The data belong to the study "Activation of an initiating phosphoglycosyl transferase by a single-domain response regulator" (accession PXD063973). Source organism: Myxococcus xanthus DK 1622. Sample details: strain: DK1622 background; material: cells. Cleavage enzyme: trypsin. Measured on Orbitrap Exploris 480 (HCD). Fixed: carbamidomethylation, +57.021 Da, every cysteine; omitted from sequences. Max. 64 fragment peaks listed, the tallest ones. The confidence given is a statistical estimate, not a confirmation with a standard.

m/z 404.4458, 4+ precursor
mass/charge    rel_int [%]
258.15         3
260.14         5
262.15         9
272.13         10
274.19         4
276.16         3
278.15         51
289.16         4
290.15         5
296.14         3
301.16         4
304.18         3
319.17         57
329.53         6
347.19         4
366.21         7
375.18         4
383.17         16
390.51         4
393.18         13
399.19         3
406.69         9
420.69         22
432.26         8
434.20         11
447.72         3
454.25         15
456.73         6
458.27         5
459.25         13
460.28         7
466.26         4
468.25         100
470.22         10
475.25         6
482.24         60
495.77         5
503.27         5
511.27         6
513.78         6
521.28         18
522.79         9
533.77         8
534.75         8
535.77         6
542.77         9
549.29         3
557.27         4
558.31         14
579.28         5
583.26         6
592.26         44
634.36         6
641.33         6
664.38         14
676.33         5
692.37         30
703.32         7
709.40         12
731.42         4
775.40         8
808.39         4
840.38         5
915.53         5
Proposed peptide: RDWSGTHVEDLGSR
Certainty: 99%
Mods: none
Mass error: -0.3 ppm
Share of listed intensity explained: 33%
Cleavages seen: 10 of 13
Source protein: FHA domain protein (MXAN_2464, Q1D9I9)
Species: Myxococcus xanthus
Order not shown by the fragments: R1-D2, G5-T6, S13-R14
Matched peaks: 258.15 is int LGS, 262.15 is y2, 272.13 is b2, 296.14 is int GTH, 301.16 is y3-H2O, 319.17 is y3, 383.17 is int SGTH, 420.69 is b7²⁺, 432.26 is y4, 447.72 is y8-H2O²⁺, 456.73 is y8²⁺, 470.22 is b8²⁺, 534.75 is b9²⁺, 535.77 is y10²⁺, 579.28 is y11²⁺, 583.26 is b10-H2O²⁺, 592.26 is b10²⁺, 676.33 is y6, 703.32 is b6, 775.40 is y7, 840.38 is b7